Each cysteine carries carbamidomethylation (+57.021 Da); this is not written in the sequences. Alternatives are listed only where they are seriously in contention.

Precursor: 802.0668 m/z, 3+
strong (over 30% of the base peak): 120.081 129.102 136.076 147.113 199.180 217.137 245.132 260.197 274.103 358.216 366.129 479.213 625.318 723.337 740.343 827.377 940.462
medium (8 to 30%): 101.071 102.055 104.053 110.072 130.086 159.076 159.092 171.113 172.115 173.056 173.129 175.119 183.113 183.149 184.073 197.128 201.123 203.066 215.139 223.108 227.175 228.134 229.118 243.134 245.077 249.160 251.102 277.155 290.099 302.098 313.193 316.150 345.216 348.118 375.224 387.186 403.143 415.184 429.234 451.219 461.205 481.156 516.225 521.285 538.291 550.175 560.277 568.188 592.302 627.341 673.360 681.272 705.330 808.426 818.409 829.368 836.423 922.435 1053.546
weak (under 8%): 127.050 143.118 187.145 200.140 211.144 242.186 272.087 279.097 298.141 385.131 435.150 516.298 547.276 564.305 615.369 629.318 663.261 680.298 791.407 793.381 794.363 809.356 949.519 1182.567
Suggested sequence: MLIYSDIITGDEIISDSYDLK
Estimated probability: 99%
Modified residues: none; Theoretical neutral mass: 2403.1767 Da; Precursor mass error: +0.8 ppm; Source protein: Translationally-controlled tumor protein homolog (NCU06464, Q7RYV5); Protein positions: 1-21; Precursor neutral mass: 2403.179 Da
Fragment matches:
147.11,y1
260.20,y2
375.22,y3
538.29,y4
625.32,y5
740.34,y6
827.38,y7
940.46,y8
1053.55,y9
245.13,b2
358.22,b3
521.29,b4
723.34,b6
836.42,b7
129.10,y1-H2O
130.09,y1-NH3
242.19,y2-H2O
705.33,b6-H2O
818.41,b7-H2O
217.14,a2
808.43,a7
159.08,int(TG)
173.06,int(GD)
173.13,int(IS-CO)
183.11,int(IS-H2O)
187.15,int(IT-CO)
197.13,int(IT-H2O)
199.18,int(LI-CO)
201.12,int(IS)
203.07,int(SD)
215.14,int(IT)
223.11,int(YS-CO)
227.18,int(LI)
229.12,int(DI)
243.13,int(EI)
245.08,int(DE)
249.16,int(IY-CO)
251.10,int(YS)
272.09,int(SDS-H2O)
274.10,int(TGD)
277.16,int(IY)
279.10,int(YD)
290.10,int(SDS)
298.14,int(SDI-H2O)
302.10,int(GDE)
316.15,int(SDI)
348.12,int(YSD-H2O)
366.13,int(YSD)
387.19,int(ITGD)
403.14,int(TGDE)
415.18,int(GDEI)
429.23,int(SDII)
479.21,int(IYSD)
481.16,int(DSYD)
102.06,imm. E
104.05,imm. M
136.08,imm. Y

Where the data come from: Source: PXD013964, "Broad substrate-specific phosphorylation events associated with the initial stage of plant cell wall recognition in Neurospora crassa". Source organism: Neurospora crassa. The proteins had been digested by trypsin. Acquisition was done on Q Exactive.